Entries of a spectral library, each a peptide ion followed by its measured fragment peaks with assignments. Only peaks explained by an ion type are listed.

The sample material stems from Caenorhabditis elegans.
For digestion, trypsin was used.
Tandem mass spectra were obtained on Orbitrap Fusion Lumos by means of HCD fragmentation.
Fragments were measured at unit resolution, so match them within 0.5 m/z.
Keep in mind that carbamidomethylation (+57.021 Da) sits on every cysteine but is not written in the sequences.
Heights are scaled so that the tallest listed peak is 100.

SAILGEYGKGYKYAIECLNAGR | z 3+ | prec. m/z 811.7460
272.2	30	b3
690.4	15	y6
806.0	11	parent-H2O(3+)
819.4	29	y7
850.5	13	y15(2+)
902.4	11	b9-NH3
919.7	15	b9
931.7	35	y16(2+)
996.7	30	y17(2+)
1003.4	15	y9
1025.5	76	y18(2+)
1081.7	100	y19(2+)
1138.3	12	y20(2+)
1166.5	18	y10
Conf.: near certain

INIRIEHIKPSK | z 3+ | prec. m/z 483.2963
228.2	11	b2
313.2	19	y3-H2O or a3
331.3	47	y3
438.8	27	b7(2+)
459.3	24	y4
477.5	80	parent-H2O(3+)
497.3	12	b4
559.5	23	b9(2+)
572.4	13	y5
611.0	16	y10(2+)
642.6	14	b11-H2O(2+)
651.7	24	b11(2+)
659.1	30	y11-H2O(2+)
668.1	100	y11(2+)
739.6	31	b6
876.6	30	b7
Conf.: near certain

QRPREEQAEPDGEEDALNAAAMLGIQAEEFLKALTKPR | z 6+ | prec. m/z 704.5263
563.1	63	b9(2+)
614.3	9	y5
666.6	8	y11(2+)
669.2	47	b11(2+)
696.5	14	y19(3+)
697.7	50	b12(2+)
762.3	79	b13(2+)
822.5	9	y14(2+)
826.4	12	b14(2+)
883.9	37	b15(2+)
919.9	100	b16(2+)
Conf.: near certain

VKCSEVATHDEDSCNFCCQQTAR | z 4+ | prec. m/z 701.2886
246.1	7	y2
347.2	17	y3
382.2	8	y6(2+)
458.2	10	b12(3+) or b4-NH3
462.3	16	y7(2+)
535.9	11	y8(2+)
603.4	28	y5
627.7	16	b16(3+)
686.3	21	b12(2+) or b6-NH3
721.0	14	b13-H2O(2+)
730.0	50	b13(2+)
763.4	65	y6
764.5	31	y6 13C
810.1	31	b14(2+)
857.9	7	b15-H2O(2+)
867.3	100	b15(2+)
906.4	7	y7-NH3
923.3	59	y7
924.4	23	y7 13C
940.7	38	b16(2+)
1070.4	9	y8
Conf.: near certain